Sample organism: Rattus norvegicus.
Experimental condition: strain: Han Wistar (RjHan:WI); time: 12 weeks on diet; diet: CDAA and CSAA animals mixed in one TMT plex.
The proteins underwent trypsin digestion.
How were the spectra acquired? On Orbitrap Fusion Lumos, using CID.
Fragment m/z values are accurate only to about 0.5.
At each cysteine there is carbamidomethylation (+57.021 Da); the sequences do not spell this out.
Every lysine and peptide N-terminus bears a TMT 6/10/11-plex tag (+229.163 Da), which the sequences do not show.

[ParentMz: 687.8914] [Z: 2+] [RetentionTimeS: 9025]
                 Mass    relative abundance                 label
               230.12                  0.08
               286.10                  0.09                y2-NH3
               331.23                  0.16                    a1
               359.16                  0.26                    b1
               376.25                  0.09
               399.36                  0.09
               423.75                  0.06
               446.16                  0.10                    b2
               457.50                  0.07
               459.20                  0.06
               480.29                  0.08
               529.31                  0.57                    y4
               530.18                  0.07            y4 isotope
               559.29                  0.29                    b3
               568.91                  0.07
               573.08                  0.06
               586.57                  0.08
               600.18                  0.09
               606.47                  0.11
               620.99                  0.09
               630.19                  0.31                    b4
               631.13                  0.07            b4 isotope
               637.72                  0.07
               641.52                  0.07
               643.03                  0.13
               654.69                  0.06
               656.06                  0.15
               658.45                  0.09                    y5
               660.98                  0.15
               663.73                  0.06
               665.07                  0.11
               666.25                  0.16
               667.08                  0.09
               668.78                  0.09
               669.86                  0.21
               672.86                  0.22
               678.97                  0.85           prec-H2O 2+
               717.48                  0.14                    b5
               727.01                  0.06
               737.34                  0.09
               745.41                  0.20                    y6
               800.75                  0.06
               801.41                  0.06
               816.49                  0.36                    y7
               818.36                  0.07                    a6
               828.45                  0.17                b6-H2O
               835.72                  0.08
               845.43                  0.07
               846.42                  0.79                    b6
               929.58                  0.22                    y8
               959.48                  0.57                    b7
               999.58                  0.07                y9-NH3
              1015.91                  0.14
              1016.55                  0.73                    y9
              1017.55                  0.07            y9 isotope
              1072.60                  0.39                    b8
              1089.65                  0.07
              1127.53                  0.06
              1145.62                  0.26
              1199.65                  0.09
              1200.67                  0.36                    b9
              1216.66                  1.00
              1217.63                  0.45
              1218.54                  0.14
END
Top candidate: ESLASELLQR
Confidence in the match: 99%
Molecular formula: C56[13C]4H104N15[15N]O20; Share of listed intensity explained: 57%; Bonds covered: 9 of 9; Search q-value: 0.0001; Observed mass: 1373.768 Da; Peptide ends: one end was not made by the enzyme